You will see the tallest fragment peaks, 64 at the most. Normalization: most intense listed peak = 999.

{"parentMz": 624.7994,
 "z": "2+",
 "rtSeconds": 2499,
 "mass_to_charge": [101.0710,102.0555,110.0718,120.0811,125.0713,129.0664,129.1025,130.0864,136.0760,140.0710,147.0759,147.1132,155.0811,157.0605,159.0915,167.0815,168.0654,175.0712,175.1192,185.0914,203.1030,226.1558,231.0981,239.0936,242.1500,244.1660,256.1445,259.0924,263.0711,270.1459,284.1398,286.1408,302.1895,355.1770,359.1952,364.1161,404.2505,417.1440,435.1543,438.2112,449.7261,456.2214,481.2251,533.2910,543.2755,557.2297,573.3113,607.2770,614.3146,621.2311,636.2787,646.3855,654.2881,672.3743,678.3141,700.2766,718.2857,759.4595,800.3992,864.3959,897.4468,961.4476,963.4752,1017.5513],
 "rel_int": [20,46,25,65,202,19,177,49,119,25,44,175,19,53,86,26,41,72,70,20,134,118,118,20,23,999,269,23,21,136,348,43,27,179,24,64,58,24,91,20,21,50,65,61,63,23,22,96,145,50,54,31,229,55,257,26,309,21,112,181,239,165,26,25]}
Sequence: SSIPWATM[+15.9949]DPK
Conf.: 0.99
PTMs: oxidation on M8
Monoisotopic mass: 1247.5856 Da
Matched intensity: 61%
Species: Phaeodactylum tricornutum
Stretches of unproven order: T7-M8
Marked peaks: 129.1025 [y1-H2O], 130.0864 [y1-NH3], 147.0759 [a2], 147.1132 [y1], 157.0605 [b2-H2O], 159.0915 [W immonium], 175.0712 [b2], 226.1558 [y2-H2O], 244.1660 [y2], 270.1459 [b3-H2O], 355.1770 [internal-PWA], 359.1952 [y3], 364.1161 [internal-TM[+15.9949]D], 435.1543 [internal-ATM[+15.9949]D], 481.2251 [y8++], 543.2755 [y5-CH4SO], 607.2770 [y5], 614.3146 [y6-CH4SO], 678.3141 [y6], 718.2857 [internal-PWATM[+15.9949]D], 800.3992 [y7-CH4SO], 864.3959 [y7], 897.4468 [y8-CH4SO], 961.4476 [y8]

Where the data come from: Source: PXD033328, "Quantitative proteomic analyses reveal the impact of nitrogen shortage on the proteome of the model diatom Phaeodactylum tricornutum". In terms of species, the sample is from Phaeodactylum tricornutum. The study provides a reference proteome of the model diatom Phaeodactylum tricornutum under nitrogen shortage. Cells were grown for 7 days in triplicate flasks in nitrogen-rich (10N10P) or nitrate-free (00N10P) artificial seawater medium, and proteomes were compared by label-free quantitative proteomics. Experimental condition: strain: Pt1 CCMP2561; material: cells; time: 7 days. Protein digestion was performed with trypsin. Precursors were fragmented using HCD; instrument: Q Exactive HF.